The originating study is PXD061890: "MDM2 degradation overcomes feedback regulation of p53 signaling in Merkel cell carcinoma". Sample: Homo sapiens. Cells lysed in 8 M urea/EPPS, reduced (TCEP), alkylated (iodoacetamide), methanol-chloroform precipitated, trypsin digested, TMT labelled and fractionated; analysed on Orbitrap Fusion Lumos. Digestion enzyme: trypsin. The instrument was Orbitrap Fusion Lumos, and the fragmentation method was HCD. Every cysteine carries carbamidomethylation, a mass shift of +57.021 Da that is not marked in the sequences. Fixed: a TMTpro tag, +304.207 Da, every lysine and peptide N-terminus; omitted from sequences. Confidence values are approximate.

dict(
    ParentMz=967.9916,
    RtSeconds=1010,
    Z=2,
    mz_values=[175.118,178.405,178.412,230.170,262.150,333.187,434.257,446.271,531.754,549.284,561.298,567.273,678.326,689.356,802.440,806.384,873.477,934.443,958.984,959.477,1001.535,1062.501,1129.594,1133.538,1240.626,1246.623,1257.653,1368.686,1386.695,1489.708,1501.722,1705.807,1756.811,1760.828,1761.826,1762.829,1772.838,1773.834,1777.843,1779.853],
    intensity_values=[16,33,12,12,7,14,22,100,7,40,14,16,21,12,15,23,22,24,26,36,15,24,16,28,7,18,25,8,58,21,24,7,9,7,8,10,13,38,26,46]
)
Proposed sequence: EDEQQQALQDIASR
Estimated confidence: confident, 99%
Also possible: nothing close
Mods: only the fixed ones
Precursor error: +1.1 ppm
Share of listed intensity explained: 72%
Bond coverage: 13 of 13
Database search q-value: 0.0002
Protein match: DNA ligase 3 (LIG3, P49916)
Location: 390-403
Protein's organism: Homo sapiens
Measured neutral mass: 1933.969 Da
Fragment annotation:
- y4, 446.271
- y12, 1386.695
- b2, 549.284
- p-17^2, 959.477
- b7, 1133.538
- p-18^2, 958.984
- y11, 1257.653
- b6, 1062.501
- y13, 1501.722
- b5, 934.443
- b4, 806.384
- y8, 873.477
- b1, 434.257
- b3, 678.326
- b10, 1489.708
- b8, 1246.623
- y10, 1129.594
- y1, 175.118
- y9, 1001.535
- y7, 802.440
- y3, 333.187
- y5, 561.298
- y6, 689.356
- y12-18, 1368.686
- y2, 262.150
- y11-17, 1240.626